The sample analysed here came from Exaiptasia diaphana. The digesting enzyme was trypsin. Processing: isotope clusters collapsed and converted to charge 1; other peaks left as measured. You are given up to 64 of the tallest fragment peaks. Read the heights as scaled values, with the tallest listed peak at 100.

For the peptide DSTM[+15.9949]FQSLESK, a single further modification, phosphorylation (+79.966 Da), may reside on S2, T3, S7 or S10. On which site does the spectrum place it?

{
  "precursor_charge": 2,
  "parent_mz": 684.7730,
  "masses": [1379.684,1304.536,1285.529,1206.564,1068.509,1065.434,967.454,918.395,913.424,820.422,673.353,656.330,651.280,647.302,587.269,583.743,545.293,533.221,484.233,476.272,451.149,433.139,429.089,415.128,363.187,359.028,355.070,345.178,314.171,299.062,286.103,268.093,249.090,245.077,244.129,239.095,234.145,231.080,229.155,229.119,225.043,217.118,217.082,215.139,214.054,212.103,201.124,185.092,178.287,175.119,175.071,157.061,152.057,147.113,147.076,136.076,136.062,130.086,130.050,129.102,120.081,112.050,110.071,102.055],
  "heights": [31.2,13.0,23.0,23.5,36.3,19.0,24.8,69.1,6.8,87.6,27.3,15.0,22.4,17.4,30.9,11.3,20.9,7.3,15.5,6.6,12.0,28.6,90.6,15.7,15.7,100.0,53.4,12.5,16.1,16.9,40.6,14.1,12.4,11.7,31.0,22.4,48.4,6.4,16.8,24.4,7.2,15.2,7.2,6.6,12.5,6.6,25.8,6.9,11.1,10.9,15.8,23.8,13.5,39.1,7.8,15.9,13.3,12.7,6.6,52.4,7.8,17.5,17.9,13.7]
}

S7, not S10, is consistent with y2+ at 234.145, y3+ at 363.187 and y4+ at 476.272. The site that agrees with b4+ at 451.149, y7+ at 918.395 and y8+ at 1065.434 is S7 and not T3. On the basis of b4+ at 451.149, y7+ at 918.395 and y8+ at 1065.434, the site that fits is S7, not S2. It is on S7, making the peptide DSTM[+15.9949]FQS[+79.9663]LESK.

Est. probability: 99%
Fragment assignments: immonium E (102.06) | immonium F (120.08) | y1-H2O+ (129.10) | y1-NH3+ (130.09) | y1+ (147.11) | a2+ (175.07) | y2-NH3+ (217.12) | y2+ (234.15) | b3-H2O+ (286.10) | y3-H2O+ (345.18) | y3+ (363.19) | b4-H2O+ (433.14) | b4+ (451.15) | y4+ (476.27) | y8-H3PO4++ (484.23) | y8++ (533.22) | y5-H3PO4+ (545.29) | y9++ (583.74) | y6-H3PO4+ (673.35) | y7-H3PO4+ (820.42) | y7+ (918.40) | y8-H3PO4+ (967.45) | y8+ (1065.43) | y9-H3PO4+ (1068.51)